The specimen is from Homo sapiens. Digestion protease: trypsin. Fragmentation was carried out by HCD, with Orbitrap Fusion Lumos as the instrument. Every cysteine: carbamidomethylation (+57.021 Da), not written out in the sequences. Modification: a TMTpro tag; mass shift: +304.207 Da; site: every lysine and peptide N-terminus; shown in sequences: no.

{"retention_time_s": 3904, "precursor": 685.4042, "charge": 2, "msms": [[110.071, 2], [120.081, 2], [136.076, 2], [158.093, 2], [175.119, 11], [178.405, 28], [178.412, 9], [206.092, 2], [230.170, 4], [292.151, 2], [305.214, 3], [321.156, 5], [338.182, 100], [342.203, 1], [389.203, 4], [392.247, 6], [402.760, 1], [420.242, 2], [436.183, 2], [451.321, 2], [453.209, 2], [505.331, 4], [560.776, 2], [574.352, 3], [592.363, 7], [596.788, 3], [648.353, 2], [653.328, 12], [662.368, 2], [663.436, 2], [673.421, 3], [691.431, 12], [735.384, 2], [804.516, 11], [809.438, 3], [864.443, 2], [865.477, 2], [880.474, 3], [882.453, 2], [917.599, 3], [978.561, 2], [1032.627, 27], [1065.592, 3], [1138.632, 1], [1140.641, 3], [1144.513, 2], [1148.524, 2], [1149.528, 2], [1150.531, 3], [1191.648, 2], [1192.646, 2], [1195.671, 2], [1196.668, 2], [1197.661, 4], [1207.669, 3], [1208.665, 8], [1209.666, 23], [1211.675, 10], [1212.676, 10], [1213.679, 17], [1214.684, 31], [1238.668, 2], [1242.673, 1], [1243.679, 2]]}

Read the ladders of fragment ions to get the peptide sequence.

The precursor, m/z 685.4042 with charge state 2+, has neutral mass 1368.794 Da.

The y ladder begins at 19.018 (water plus a proton) and is read from the C-terminus:
y1 175.119: +156.101 = R
y2 338.182: +163.063 = Y
y3 453.209: +115.027 = D
y(n) 865.477: +412.268 = a gap (residues unknown)
y(n) 978.561: +113.084 = L/I
Interval from the last y ion to the full peptide (MH+): 391.24 = S with the terminal +304.21

b series from the N-terminal end, starting value H+ (1.007):
b1 392.247: +391.240 = S with the terminal +304.21
b2 505.331: +113.084 = L/I
b3 592.363: +87.032 = S
b4 691.431: +99.068 = V
b5 804.516: +113.085 = L/I
b6 917.599: +113.083 = L/I
b7 1032.627: +115.028 = D
Spacing between the final b ion and MH+ minus water: 319.16 = a gap consistent with R + Y

Match: SLSVLLDYR, calculated mass 1368.794 Da. Note that the steps do not separate L from I.

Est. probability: 99%
Fragment matches:
mz,ion
338.182,y2
1032.627,b7
691.431,b4
804.516,b5
175.119,y1
592.363,b3
392.247,b1
321.156,y2-NH3
505.331,b2
917.599,b6
305.214,intact tag
574.352,b3-H2O
673.421,b4-H2O
136.076,imm. Y
978.561,y8
865.477,y7
436.183,y3-NH3
453.209,y3
663.436,a4
158.093,y1-NH3
342.203,internal LLD